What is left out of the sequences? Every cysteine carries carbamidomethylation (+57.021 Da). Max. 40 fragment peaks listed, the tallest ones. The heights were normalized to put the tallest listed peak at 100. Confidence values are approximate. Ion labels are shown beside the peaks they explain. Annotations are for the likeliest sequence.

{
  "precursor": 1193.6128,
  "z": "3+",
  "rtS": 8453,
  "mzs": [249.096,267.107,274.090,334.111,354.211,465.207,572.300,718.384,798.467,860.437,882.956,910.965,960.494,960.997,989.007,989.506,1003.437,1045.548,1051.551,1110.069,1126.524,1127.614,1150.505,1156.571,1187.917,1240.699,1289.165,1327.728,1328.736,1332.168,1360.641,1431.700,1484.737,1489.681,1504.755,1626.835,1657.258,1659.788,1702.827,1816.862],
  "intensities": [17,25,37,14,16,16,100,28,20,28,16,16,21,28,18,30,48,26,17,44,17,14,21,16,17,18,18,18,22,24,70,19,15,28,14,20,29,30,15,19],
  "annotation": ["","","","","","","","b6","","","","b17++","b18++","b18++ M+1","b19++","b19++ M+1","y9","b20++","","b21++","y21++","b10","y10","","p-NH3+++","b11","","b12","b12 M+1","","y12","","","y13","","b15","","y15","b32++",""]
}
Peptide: GIYLRDPAQILSPSDHGVGIEPIFPENTGNSER, 0.90
Modifications: none | Calculated monoisotopic mass: 3577.7801 Da | Intensity explained: 54% | Backbone bonds with an ion: 13 of 32 | Order taken from the database: G1-D6, P7-I10, P13-D15, H16-G17, P22-I23, P25-E32

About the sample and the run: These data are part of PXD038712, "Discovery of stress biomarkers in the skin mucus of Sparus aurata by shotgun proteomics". Source species: Sparus aurata. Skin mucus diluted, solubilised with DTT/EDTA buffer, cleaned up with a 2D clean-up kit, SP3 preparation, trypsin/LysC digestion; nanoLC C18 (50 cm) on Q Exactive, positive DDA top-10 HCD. The sample: material: skin mucus; treatment: hypoxia. Cleaved with trypsin. Mass spectrometer used: Q Exactive.